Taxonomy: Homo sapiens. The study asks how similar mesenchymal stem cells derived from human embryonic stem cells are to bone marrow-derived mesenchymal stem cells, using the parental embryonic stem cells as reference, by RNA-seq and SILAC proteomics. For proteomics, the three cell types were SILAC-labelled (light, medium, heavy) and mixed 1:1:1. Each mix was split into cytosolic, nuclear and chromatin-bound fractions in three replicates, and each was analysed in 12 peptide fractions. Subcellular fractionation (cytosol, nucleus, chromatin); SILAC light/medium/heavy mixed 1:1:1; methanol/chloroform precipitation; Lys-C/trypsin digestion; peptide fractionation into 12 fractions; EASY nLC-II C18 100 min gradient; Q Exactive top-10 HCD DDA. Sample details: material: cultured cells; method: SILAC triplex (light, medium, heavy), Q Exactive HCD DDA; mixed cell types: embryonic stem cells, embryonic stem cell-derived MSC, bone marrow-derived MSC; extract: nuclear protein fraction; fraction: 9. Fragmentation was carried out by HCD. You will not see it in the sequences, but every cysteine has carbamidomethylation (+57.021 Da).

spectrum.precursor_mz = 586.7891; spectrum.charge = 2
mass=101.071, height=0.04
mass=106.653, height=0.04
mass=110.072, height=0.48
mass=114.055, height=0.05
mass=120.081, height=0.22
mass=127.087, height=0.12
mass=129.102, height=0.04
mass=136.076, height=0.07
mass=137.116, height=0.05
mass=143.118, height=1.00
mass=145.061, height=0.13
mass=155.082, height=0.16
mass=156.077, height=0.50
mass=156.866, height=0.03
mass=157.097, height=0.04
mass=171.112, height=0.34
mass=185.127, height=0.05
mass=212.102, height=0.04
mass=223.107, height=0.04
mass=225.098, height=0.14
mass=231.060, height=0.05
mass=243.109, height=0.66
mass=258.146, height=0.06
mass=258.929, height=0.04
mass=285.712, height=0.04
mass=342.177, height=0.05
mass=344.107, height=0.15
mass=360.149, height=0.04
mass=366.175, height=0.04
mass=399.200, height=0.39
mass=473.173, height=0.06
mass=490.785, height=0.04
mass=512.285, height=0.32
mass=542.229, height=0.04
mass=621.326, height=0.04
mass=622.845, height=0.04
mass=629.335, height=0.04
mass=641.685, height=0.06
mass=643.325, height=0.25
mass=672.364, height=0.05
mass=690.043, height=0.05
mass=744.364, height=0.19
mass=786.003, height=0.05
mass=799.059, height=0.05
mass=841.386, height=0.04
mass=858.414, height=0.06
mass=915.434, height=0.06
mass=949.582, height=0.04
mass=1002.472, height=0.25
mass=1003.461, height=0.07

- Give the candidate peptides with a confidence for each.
  GLSGNTMLGVSH (confidence 0.99)

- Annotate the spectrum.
    110.072 imm. H
  129.102 int. GV-28
  143.118 a2
  145.061 int. SG
  156.077 y1
  157.097 int. GV
  171.112 b2
  225.098 y2-18
  243.109 y2
  258.146 b3
  342.177 y3
  360.149 int. SGNT
  399.200 y4
  512.285 y5
  643.325 y6
  744.364 y7
  841.386 y8-17
  858.414 y8
  915.434 y9
  1002.472 y10